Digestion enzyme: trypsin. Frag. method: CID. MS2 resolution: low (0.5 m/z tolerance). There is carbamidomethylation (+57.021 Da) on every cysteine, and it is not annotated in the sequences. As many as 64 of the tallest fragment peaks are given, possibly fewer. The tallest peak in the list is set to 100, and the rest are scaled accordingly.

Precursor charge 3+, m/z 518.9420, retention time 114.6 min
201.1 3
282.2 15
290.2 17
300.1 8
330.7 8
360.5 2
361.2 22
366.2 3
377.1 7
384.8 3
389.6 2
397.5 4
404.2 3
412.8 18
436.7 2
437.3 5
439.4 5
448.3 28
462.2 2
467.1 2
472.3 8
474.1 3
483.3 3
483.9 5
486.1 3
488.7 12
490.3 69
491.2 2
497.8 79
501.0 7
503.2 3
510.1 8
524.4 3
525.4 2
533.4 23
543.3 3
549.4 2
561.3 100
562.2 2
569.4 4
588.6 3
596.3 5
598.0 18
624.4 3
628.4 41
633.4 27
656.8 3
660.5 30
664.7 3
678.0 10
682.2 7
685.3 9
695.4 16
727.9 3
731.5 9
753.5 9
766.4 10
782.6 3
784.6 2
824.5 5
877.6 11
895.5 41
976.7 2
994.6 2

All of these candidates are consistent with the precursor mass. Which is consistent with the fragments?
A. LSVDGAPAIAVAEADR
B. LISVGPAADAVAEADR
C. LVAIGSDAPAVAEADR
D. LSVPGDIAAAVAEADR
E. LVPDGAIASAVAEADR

Answer: D
Matched fragment ions of the b and y series: 17 for A, 14 for B, 13 for C, 20 for D and 11 for E.

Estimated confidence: 0.99
Peak assignments: 561.3 y5, 497.8 b11++, 490.3 y4, 895.5 b10, 628.4 y13++, 660.5 y6, 448.3 b10++, 633.4 b14++, 533.4 b12++, 361.2 y3, 598.0 b13++, 412.8 b9++, 290.2 y2, 282.2 b3-H2O, 877.6 b10-H2O, 678.0 y14++, 753.5 b8, 731.5 y7, 472.3 y4-H2O, 330.7 y6++, 300.1 b3, 824.5 b9, 569.4 b6, 201.1 b2, 524.4 b12-H2O++, 366.2 y7++, 562.2 y5 isotope, 491.2 y4 isotope, 994.6 b11